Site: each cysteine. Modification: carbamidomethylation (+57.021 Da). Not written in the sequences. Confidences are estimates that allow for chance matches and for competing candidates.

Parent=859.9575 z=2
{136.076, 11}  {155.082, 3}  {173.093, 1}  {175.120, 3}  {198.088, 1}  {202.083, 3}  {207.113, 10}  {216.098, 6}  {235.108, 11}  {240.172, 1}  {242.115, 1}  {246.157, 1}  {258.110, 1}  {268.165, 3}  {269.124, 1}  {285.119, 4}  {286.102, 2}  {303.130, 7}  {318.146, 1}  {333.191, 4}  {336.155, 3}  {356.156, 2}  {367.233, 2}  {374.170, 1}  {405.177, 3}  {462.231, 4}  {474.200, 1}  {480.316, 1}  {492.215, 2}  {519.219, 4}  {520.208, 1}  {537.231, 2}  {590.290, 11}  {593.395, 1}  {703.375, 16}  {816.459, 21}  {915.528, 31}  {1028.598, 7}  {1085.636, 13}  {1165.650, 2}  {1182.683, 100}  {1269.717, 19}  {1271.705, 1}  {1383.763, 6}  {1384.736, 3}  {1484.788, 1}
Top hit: YATNSPGIVLLQESAR
Probability: 0.99
Competing matches: none
Modified residues: none
Chemical formula: C75H123N21O25
Theoretical neutral mass: 1717.8999 Da
Cleavages seen: 13 of 15
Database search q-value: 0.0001
What each peak is:
* 136.08 = imm(Y)
* 155.08 = internal PG
* 173.09 = internal AT
* 175.12 = y1
* 198.09 = internal TN-H2O
* 202.08 = internal NS
* 207.11 = a2
* 216.10 = internal TN
* 235.11 = b2
* 242.12 = internal SPG
* 246.16 = y2
* 258.11 = internal QE
* 268.17 = internal PGI
* 285.12 = internal TNS-H2O
* 303.13 = internal TNS
* 318.15 = b3-H2O
* 333.19 = y3
* 336.16 = b3
* 356.16 = internal NSPG
* 367.23 = internal PGIV
* 374.17 = internal ATNS
* 462.23 = y4
* 480.32 = internal PGIVL
* 519.22 = b5-H2O
* 520.21 = b5-NH3
* 537.23 = b5
* 590.29 = y5
* 703.38 = y6
* 816.46 = y7
* 915.53 = y8
* 1085.64 = y10
* 1165.65 = y11-NH3
* 1182.68 = y11
* 1269.72 = y12
* 1383.76 = y13

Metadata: Sample from Verticillium dahliae JR2. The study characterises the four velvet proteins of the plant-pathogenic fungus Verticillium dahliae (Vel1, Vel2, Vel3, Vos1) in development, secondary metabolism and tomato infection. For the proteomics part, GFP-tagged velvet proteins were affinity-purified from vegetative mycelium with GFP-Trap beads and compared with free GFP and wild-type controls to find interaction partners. Conditions of this sample: strain: JR2; material: mycelium; medium: potato dextrose medium; time: 72 h growth; extract: GFP-Trap affinity pull-down. Proteolysis was carried out with trypsin. Mass spectrometer: Q Exactive HF. The peak lists were processed by MaxQuant, which moves fragments of known charge to their 1+ m/z.